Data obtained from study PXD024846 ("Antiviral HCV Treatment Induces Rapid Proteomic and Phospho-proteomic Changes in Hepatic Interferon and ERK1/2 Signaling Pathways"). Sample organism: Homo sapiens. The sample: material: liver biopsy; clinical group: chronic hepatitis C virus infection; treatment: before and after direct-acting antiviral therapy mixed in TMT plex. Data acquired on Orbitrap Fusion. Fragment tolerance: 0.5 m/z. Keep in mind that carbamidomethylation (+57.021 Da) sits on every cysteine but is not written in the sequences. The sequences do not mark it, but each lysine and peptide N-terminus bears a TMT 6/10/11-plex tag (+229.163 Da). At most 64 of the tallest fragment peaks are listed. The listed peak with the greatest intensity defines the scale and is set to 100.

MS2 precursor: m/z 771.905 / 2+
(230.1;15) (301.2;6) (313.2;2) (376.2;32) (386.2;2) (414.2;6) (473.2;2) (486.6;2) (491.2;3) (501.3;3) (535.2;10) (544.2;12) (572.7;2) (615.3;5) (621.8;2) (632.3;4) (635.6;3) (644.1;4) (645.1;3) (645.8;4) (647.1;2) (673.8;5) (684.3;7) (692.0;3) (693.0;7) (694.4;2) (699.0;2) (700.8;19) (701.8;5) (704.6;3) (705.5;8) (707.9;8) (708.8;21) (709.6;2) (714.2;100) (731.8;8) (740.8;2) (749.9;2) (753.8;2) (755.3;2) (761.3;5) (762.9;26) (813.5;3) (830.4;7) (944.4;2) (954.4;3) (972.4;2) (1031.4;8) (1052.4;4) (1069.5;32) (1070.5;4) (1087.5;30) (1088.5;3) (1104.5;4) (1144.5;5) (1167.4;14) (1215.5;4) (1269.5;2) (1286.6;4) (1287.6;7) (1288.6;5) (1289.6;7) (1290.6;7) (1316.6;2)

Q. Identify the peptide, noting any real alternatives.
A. ALSNS(+79.97)NRDK
Certainty: 0.99

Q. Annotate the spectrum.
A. b1 = 301.2, y1 = 376.2, a2 = 386.2, b2 = 414.2, y2 = 491.2, b3 = 501.3, b8-98^2 = 535.2, b4 = 615.3, b5-98 = 684.3, y4 = 761.3, parent-18^2 = 762.9, y5-98 = 830.4, y6-98 = 944.4, b7-98 = 954.4, y7-98 = 1031.4, b7 = 1052.4, b8-98 = 1069.5, b8-98 isotope = 1070.5, y8-98 = 1144.5, b8 = 1167.4

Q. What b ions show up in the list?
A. b1, b2, b3, b4, b7 and b8.

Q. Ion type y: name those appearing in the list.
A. y1, y2 and y4.

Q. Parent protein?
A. Serine/threonine-protein kinase MRCK beta (CDC42BPB, Q9Y5S2), residues 477 to 485.